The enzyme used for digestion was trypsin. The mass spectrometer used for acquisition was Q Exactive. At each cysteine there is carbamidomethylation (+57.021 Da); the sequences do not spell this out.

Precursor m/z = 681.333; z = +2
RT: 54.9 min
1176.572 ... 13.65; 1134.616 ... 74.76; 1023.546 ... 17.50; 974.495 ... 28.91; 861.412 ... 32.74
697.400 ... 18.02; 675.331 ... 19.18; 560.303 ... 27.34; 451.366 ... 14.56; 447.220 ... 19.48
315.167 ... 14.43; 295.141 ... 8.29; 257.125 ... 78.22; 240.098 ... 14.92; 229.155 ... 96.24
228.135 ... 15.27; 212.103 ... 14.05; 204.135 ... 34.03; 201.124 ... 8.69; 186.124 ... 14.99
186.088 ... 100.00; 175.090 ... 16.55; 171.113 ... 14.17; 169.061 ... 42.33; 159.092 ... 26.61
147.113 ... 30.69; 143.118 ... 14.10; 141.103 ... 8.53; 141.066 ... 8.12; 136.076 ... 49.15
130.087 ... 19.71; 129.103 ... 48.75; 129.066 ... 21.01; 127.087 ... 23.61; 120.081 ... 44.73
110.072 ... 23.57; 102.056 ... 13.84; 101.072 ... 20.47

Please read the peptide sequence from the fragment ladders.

The 2+ precursor ion, m/z 681.333, has neutral mass 1360.651 Da.

With water plus a proton (19.018) as the starting point, the y ladder from the C-terminus reads:
y1 147.113: +128.095 = K
y2 204.135: +57.022 = G
y4 447.220: +243.085 = possibly D + Q, or E + N, or G + W (order not shown)
y5 560.303: +113.083 = L/I
y6 675.331: +115.028 = D
y7 861.412: +186.081 = W
y8 974.495: +113.083 = L/I
y10 1176.572: +202.077 = possibly A + M, or D + S, or T + T (order not shown)
What is left from the last y ion to MH+: 185.09 = possibly A + N, or G + Q (order not shown)

b ions read from the N-terminal end; the starting point is a proton (1.007):
b2 186.088: +185.081 = possibly A + N, or G + Q (order not shown)
b3 257.125: +71.037 = A

From b 257.125, y 974.495 and the neutral mass: 131.05 = M

Result: (185.081 Da)AMLWDL(243.085 Da)GK, incomplete where a mass is shown. I and L are not distinguished.

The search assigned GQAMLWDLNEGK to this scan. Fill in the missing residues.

185.081 = GQ (calculated 185.080)
243.085 = NE (calculated 243.086)
The whole peptide comes to 1360.645 Da, against 1360.651 measured.

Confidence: 0.99
Matched peaks: immonium Q 101.072; immonium E 102.056; y1-H2O 129.103; y1-NH3 130.087; y1 147.113; immonium W 159.092; b2-NH3 169.061; b2 186.088; y2-H2O 186.124; y2 204.135; LN internal 228.135; b3-NH3 240.098; b3 257.125; y3-H2O 315.167; y4 447.220; y5 560.303; y6 675.331; y7 861.412; y8 974.495; y10 1176.572